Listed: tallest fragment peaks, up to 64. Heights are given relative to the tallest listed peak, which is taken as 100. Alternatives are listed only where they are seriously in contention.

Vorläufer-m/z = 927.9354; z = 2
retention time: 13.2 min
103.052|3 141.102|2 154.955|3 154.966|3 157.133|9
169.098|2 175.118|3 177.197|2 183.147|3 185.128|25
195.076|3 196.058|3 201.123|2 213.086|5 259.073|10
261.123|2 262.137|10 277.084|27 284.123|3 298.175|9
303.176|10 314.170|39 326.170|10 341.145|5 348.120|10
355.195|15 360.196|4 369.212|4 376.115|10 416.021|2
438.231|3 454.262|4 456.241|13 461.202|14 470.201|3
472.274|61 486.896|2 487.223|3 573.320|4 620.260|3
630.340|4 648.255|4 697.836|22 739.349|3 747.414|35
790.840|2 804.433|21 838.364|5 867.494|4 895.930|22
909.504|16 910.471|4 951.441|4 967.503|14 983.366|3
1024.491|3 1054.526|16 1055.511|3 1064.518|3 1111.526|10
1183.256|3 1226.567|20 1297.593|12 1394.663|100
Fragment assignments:
- 175.118: y1+ +R
- 303.176: y3+ +GA
- 747.414: y7+
- 910.471: y8+ +Y
- 967.503: y9+ +G
- 1054.526: y10+ +S
- 1226.567: y11+ +D[Carbamidomethyl]
- 1394.663: y13+ +PA
- 697.836: y13++
- 185.128: b2+ +LA
- 314.170: b3+ +E
- 461.202: b4+ +M[Oxidation]
- 157.133: a2+
- 895.930: prec-CH4SO++
- 141.102: int(PA-CO)
- 169.098: int(PA)
- 259.073: int(EM[Oxidation]-H2O)
- 261.123: int(YP)
- 277.084: int(EM[Oxidation])
- 341.145: int(PAD[Carbamidomethyl])
- 348.120: int(AEM[Oxidation])
- 648.255: int(PAD[Carbamidomethyl]SGY)
Top hit: LAEM[Oxidation]PAD[Carbamidomethyl]SGYPAYLGAR, 0.90
Modified residues: oxidation on M4 and carbamidomethylation on D7
Molecular formula: C81H123N21O27S
Share of listed intensity explained: 58%
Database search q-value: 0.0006
Species: Dictyostelium discoideum

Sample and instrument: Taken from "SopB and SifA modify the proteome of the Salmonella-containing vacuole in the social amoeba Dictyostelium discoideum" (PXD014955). The study's record names Dictyostelium discoideum and Salmonella enterica subsp. enterica serovar Typhimurium str. 14028S. The study asks how the Salmonella Typhimurium effectors SopB and SifA remodel the Salmonella-containing vacuole in the amoeba Dictyostelium discoideum. Fractions enriched in the vacuoles were isolated from amoebae infected with wild-type, sopB or sifA bacteria and analysed by gel-fractionated shotgun proteomics. Sample details: fraction: gel slice 4. The protein sample was treated with trypsin for digestion. The peptide ions were fragmented by HCD; the mass spectrometer was Q Exactive.